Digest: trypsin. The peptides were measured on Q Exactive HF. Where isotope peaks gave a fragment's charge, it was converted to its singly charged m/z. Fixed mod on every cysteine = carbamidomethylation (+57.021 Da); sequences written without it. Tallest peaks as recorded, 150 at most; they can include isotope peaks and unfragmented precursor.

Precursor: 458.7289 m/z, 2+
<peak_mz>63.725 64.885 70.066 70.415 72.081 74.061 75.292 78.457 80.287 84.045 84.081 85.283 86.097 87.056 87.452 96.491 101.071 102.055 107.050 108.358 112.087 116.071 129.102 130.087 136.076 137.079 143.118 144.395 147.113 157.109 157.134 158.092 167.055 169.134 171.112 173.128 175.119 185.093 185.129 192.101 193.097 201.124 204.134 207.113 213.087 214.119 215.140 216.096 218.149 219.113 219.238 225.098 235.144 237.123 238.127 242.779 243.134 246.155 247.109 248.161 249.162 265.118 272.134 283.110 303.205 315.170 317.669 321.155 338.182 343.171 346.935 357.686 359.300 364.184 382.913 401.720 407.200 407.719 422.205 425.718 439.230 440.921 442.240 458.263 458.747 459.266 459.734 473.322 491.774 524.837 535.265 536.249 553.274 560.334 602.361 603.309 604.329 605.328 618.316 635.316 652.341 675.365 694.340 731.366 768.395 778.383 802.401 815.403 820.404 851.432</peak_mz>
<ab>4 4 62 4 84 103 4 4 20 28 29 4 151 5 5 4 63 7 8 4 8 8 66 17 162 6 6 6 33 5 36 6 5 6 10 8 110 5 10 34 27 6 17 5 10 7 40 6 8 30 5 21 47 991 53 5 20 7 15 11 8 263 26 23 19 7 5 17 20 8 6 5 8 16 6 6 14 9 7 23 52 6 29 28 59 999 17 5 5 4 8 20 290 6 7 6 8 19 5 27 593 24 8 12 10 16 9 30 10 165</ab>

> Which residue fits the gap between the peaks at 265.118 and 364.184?
The residue matching the gap of 99.066 is valine (V), residue mass 99.068.

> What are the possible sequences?
TYVNTYR [99%]

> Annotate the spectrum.
- 72.08: imm(V)
- 74.06: a1
- 87.06: imm(N)
- 112.09: imm(R-17)
- 136.08: imm(Y)
- 137.08: imm(Y) M+1
- 157.11: y1-18
- 158.09: y1-17
- 175.12: y1
- 214.12: int(VN)
- 216.10: int(NT)
- 237.12: a2
- 238.13: a2 M+1
- 247.11: b2-18
- 265.12: b2
- 317.67: y5-18(2+)
- 321.16: y2-17
- 338.18: y2
- 364.18: b3
- 422.21: y3-17
- 439.23: y3
- 535.27: y4-18
- 536.25: y4-17
- 553.27: y4
- 635.32: y5-17
- 652.34: y5
- 815.40: y6

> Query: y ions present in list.
y1, y2, y3, y4, y5 and y6.

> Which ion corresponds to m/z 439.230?
mz=439.230; ion=y3; description=the last 3 residues (TYR), charge 1+